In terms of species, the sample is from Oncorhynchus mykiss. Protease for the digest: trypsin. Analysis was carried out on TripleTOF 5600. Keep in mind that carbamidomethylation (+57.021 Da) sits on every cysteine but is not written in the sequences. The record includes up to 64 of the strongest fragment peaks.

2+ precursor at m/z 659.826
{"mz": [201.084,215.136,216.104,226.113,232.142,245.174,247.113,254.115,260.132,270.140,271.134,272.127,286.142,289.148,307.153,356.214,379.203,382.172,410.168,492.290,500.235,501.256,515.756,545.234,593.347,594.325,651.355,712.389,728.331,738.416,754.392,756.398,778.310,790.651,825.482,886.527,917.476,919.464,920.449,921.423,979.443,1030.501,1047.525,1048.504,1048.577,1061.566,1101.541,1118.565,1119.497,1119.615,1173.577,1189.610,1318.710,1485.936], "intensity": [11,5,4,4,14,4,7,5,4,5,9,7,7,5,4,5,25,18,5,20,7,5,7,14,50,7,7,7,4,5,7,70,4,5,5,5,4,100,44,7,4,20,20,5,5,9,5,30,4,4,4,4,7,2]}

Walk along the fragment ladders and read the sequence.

Precursor m/z = 659.826, charge = 2+, neutral mass = 1317.637 Da.

For the y series, read from the C-terminus and start from water plus a proton (19.018):
y2 232.142: +213.124 = a gap that may be G + R, or N + V (this step gives no order)
y3 379.203: +147.061 = F
y4 492.290: +113.087 = L/I
y5 593.347: +101.057 = T
y6 756.398: +163.051 = Y
y7 919.464: +163.066 = Y
y8 1047.525: +128.061 = Q
y9 1118.565: +71.040 = A
y10 1189.610: +71.045 = A
Whole peptide (MH+) minus the last y ion: 129.03 = E

We read the b series from the N-terminus, starting from a proton (1.007):
b2 201.084: +200.077 = a gap that may be A + E (this step gives no order)
b3 272.127: +71.043 = A

So far the sequence reads EAAQYYTLF(213.124 Da), with masses in place of the unread parts. L stands for leucine or isoleucine, which have the same mass.

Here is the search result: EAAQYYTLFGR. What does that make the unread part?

213.124 Da is GR, whose residues add up to 213.123.
Whole peptide: calculated 1317.635 Da, measured 1317.637.

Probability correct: 0.99
Fragment annotation: y2 = 232.14 | y3 = 379.20 | y4 = 492.29 | y5 = 593.35 | y6 = 756.40 | y7 = 919.46 | y8 = 1047.53 | y9 = 1118.57 | y10 = 1189.61 | b2 = 201.08 | b3 = 272.13 | y8-NH3 = 1030.50 | y8-NH3 2+ = 515.76 | y9-NH3 = 1101.54 | b3-H2O = 254.12 | b4-H2O = 382.17 | b5-H2O = 545.23